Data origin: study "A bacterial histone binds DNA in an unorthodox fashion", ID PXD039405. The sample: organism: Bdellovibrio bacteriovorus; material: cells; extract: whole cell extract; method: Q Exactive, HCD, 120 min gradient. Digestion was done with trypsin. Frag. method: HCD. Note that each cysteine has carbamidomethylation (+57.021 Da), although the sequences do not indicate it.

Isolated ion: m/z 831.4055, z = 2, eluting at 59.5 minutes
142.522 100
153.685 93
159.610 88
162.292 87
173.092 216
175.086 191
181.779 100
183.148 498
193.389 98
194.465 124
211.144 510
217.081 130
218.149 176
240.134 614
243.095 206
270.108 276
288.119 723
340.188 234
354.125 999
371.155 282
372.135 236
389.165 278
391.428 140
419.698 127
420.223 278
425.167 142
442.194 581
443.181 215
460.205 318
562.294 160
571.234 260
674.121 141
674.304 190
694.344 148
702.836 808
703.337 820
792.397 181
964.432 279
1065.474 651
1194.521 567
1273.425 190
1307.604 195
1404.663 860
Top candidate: EKPLETGDTEAAW[Oxidation]AK, probability 90%
Molecular formula: C72H112N18O27
Calculated monoisotopic mass: 1660.7944 Da
Mass error: +1.2 ppm
Share of listed intensity explained: 52%
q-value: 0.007
Protein match: Peptidoglycan-associated lipoprotein (pal, A0A1Z3NBG7)
Protein's organism: Bdellovibrio bacteriovorus
Observed mass: 1660.796 Da
Ions assigned:
- y2, 218.15
- b2-18, 240.13
- internal ETG-18, 270.11
- internal ETG, 288.12
- internal PLE, 340.19
- y3, 420.22
- y5, 562.29
- y6-17, 674.30
- y13^2+, 702.84
- y13^2+ M+1, 703.34
- y7, 792.40
- y9, 964.43
- y10, 1065.47
- y11, 1194.52
- y12, 1307.60
- y13, 1404.66